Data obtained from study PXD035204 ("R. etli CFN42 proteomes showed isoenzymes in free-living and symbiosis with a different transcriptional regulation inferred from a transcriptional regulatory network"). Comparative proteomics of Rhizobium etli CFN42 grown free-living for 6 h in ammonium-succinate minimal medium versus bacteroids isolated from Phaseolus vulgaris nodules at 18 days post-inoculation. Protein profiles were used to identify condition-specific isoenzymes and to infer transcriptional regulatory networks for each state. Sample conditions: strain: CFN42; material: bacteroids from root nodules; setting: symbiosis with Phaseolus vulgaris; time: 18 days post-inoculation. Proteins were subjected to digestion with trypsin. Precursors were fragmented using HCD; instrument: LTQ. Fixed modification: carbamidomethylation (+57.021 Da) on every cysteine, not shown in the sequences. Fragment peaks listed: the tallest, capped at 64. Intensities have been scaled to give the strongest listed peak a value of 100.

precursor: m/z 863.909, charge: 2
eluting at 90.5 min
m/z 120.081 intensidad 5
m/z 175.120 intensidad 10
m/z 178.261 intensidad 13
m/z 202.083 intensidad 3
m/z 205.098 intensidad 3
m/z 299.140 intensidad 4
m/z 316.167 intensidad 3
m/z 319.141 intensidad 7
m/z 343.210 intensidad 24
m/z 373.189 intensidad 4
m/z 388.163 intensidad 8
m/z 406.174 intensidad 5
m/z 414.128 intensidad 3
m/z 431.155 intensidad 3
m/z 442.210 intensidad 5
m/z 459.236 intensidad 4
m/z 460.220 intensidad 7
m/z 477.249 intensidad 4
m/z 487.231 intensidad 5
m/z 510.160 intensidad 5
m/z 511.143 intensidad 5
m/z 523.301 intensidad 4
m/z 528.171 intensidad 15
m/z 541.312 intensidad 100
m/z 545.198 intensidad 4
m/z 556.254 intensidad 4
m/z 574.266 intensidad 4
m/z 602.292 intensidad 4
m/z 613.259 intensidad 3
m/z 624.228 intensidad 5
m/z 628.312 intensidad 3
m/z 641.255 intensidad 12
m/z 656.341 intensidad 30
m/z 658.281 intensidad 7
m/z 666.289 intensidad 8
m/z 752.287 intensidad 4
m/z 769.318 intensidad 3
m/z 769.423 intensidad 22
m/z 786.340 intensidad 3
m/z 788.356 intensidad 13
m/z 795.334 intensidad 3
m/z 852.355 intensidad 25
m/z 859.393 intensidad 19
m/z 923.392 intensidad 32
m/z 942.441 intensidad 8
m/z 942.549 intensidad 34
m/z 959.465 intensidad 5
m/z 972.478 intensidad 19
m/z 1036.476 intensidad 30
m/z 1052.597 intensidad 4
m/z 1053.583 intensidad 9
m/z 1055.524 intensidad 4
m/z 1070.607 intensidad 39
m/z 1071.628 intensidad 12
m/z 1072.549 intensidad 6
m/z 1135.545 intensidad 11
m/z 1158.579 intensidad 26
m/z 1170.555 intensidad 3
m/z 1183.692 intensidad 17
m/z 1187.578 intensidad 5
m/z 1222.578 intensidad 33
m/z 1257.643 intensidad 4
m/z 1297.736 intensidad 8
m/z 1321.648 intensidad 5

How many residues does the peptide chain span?
17 residues in total.

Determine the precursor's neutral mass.
With 1.00728 as the proton mass, (m/z − 1.00728) × 2 = 1725.803 Da.

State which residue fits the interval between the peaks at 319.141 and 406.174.
Between the peaks lies a gap of 87.033, matching serine (S), for which the residue mass is 87.032.

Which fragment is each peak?
y1+ +R (175.120); y6+ (666.289); y7+ +E (795.334); y8+ +G (852.355); y9+ +A (923.392); y10+ +I (1036.476); y11+ +V (1135.545); y12+ +S (1222.578); y13+ +V (1321.648); b2+ +FG (205.098); b3+ +N (319.141); b4+ +S (406.174); y6-CH4SO+ (602.292); y8-CH4SO+ (788.356); y9-CH4SO+ (859.393); y10-CH4SO+ (972.478); y12-CH4SO+ (1158.579); y13-CH4SO+ (1257.643); b4-H2O+ (388.163); b5-H2O+ (487.231); b6-H2O+ (574.266); imm(F) (120.081)

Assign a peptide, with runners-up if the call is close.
{"FGNSVSVIAGEGTGM(+15.99)ER": 0.99}

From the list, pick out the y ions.
y1, y6, y7, y8, y9, y10, y11, y12 and y13.

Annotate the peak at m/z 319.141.
The annotation at m/z 319.141 is b3+, which stands for the first 3 residues (FGN), charge 1+.